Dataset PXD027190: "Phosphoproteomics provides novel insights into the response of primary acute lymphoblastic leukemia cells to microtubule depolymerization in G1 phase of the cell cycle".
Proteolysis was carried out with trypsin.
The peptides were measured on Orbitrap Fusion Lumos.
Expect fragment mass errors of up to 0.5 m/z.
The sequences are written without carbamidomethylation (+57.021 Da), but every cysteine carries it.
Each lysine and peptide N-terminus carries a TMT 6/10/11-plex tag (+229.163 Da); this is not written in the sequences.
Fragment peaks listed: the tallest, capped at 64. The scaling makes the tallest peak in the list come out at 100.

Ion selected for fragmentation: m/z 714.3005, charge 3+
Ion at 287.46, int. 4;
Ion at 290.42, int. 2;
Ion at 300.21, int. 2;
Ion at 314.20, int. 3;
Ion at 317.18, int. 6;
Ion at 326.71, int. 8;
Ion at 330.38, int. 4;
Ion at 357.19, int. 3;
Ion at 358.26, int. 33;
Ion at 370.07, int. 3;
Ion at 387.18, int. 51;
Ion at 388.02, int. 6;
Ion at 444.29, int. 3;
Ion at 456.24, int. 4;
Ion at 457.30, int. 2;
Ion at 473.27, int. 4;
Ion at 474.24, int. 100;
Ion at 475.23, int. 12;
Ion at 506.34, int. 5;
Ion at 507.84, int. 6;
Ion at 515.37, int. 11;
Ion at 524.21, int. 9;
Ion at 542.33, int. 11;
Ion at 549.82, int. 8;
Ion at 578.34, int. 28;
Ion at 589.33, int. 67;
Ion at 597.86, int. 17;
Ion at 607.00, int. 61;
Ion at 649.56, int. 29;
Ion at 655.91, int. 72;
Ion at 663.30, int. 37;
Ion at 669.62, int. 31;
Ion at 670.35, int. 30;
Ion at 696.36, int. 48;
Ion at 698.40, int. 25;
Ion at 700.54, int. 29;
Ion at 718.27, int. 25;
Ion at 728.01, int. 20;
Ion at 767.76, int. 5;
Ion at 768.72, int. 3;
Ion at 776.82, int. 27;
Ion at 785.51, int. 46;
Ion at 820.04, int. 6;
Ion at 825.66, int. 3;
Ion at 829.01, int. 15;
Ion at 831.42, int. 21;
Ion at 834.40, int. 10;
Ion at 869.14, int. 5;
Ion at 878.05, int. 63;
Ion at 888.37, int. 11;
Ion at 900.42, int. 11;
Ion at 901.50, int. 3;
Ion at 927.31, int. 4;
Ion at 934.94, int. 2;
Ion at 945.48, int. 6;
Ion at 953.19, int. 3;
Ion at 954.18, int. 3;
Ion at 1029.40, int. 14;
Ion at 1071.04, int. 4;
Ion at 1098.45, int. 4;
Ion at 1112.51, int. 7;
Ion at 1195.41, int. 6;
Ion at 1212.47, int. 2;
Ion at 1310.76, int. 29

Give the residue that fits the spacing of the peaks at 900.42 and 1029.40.
The peaks are 128.98 apart, matching glutamate (E) with residue mass 129.04.

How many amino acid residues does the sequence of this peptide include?
Its length is 18 residues.

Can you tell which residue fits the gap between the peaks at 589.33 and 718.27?
It works out to 128.94, which fits glutamate (E) (residue mass 129.04).

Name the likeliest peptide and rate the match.
GAPSQDDES[+79.9663]GGIEDSPDR
Estimated confidence: high

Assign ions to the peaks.
y3 (387.18); y4 (474.24); y5 (589.33); y6 (718.27); y7 (831.42); y8 (888.37); y9 (945.48); y9++ (473.27); y10 (1112.51); b2 (358.26); b4 (542.33); b5 (670.35); b7 (900.42); b8 (1029.40); b8++ (515.37); b11++ (655.91); b13++ (776.82); b14++ (834.40); b15++ (878.05); y4-H2O (456.24); y10-H3PO4++ (507.84); b9-H3PO4 (1098.45); b9-H3PO4++ (549.82); b10-H3PO4++ (578.34); b11-H3PO4 (1212.47); b11-H3PO4++ (607.00); b12-H3PO4++ (663.30); b13-H3PO4++ (728.01); b15-H3PO4++ (829.01); b17-H3PO4++ (934.94); b6 or b14-H3PO4++ (785.51); y3 M+1 (388.02); y4 M+1 (475.23); b7 M+1 (901.50)

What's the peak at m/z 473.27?
Peak m/z 473.27 -> y9++: the last 9 residues (GGIEDSPDR), charge 2+.

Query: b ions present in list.
b2, b4, b5, b7, b8, b11, b13, b14 and b15.